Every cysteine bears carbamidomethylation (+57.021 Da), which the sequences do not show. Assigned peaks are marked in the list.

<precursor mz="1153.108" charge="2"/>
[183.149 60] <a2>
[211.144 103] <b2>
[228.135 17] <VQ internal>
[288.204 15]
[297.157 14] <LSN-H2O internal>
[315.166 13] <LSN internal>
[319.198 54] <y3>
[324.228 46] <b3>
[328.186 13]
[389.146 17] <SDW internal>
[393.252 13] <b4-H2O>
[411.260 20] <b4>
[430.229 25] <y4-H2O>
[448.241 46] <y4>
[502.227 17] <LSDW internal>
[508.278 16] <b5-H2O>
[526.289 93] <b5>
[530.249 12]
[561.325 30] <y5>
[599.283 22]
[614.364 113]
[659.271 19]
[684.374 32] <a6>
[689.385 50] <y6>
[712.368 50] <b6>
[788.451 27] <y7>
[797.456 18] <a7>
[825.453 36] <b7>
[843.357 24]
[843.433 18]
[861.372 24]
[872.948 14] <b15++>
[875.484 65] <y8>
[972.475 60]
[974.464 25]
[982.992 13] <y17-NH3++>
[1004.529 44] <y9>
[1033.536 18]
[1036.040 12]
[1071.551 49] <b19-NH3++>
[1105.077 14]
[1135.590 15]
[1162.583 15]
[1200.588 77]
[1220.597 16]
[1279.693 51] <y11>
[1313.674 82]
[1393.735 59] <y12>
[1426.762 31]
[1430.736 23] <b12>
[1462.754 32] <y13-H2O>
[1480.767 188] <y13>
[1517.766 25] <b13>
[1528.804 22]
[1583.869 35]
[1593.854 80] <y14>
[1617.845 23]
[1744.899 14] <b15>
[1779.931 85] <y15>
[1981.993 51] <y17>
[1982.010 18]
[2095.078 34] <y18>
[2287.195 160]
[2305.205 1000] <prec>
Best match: PLLSDWLSNKFESVQLETAK
ID confidence: 99%
Theoretical neutral mass: 2304.2002 Da
Share of listed intensity explained: 75%
Precursor neutral mass: 2304.201 Da
Residues the ladder does not order: P1-L2, K10-F11, T18-K20

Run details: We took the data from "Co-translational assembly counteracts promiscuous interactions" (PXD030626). The analysed material came from Saccharomyces cerevisiae. Sample details: material: affinity pull-down eluate. Proteins were cut into peptides with trypsin. Measurements were performed with Orbitrap Fusion Lumos as the instrument. The software merged each recognised isotope cluster into one peak at charge 1.